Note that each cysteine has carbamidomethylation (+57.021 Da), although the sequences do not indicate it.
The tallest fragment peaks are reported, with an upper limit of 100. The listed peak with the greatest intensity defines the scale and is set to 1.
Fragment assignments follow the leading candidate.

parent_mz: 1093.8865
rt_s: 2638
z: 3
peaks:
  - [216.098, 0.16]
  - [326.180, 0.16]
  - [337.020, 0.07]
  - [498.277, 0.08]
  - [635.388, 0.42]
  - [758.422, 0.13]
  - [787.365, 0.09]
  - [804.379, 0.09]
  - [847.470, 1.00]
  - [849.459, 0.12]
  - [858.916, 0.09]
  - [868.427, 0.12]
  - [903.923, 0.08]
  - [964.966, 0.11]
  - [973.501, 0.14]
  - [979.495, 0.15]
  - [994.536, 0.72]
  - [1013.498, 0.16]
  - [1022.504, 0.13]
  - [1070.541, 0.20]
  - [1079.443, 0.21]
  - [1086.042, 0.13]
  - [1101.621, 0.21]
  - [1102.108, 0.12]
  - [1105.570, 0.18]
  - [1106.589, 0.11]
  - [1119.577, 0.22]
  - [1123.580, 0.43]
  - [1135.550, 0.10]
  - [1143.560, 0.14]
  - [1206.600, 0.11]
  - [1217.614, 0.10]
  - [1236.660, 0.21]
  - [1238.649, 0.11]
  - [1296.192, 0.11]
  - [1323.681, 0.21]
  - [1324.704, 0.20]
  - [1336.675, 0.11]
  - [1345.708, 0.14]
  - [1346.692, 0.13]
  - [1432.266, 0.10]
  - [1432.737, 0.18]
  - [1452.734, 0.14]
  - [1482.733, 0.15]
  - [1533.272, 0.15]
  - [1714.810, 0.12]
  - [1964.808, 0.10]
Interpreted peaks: 326.180 [y3], 635.388 [y6], 847.470 [y8], 994.536 [y9], 1123.580 [y10], 1236.660 [y11], 1323.681 [y12], 1452.734 [y13], 1238.649 [y22^2], 1345.708 [y24^2], 216.098 [b2], 804.379 [b8], 1079.443 [b10], 1714.810 [b16], 1022.504 [b19^2], 1143.560 [b21^2], 1105.570 [y10-18], 1013.498 [b19-18^2], 1070.541 [b20-17^2]
Peptide matches:
* NTTTGDTLCDPSKPIILESLEFPDPVIHVA: probable
Modifications: only the fixed ones
Precursor error: -0.1 ppm
Matched intensity: 58%
Bond coverage: 13 of 29
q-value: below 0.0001
Source protein: Elongation factor G (fusA2, A0A0D8FXL9)
Cleavage: one end was not made by the enzyme

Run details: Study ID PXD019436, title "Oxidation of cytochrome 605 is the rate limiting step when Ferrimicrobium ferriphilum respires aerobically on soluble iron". Sample origin: Ferrimicrobium acidiphilum DSM 19497. The sample: strain: DSM 19497; material: cells. The peptides result from digestion with trypsin. Measured on Orbitrap Fusion (HCD).